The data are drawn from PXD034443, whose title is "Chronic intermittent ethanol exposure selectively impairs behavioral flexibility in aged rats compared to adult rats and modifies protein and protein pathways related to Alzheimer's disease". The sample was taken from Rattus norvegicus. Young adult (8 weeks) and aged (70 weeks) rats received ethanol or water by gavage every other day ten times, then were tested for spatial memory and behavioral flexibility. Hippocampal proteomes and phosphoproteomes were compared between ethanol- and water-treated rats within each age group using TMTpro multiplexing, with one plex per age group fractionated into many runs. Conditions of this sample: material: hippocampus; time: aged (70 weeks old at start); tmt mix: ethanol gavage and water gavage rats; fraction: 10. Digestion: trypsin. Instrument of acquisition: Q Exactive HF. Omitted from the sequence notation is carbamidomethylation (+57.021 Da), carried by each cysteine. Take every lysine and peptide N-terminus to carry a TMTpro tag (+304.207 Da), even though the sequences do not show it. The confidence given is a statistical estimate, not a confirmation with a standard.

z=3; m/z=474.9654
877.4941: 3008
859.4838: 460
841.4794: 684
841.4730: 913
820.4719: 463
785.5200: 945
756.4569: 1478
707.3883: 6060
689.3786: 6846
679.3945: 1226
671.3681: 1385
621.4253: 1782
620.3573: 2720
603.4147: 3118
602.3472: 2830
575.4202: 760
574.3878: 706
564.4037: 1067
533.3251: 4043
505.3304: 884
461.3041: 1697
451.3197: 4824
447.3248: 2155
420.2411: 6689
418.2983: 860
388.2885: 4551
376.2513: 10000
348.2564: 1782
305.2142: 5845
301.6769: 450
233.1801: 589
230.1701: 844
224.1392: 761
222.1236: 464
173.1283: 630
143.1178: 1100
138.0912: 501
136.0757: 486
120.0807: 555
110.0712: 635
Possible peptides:
1) DLQITPK | low, 55%
2) PTGIEGLK | very low, 5%
3) anything else | low, 40%
The evidence is split between these peptides.
Neutral mass: 1421.874 Da
Explained peaks, taking the likeliest candidate:
b1 420.2411
intact tag 305.2142
y1 451.3197
b2 533.3251
b4-H2O 756.4569
a2 505.3304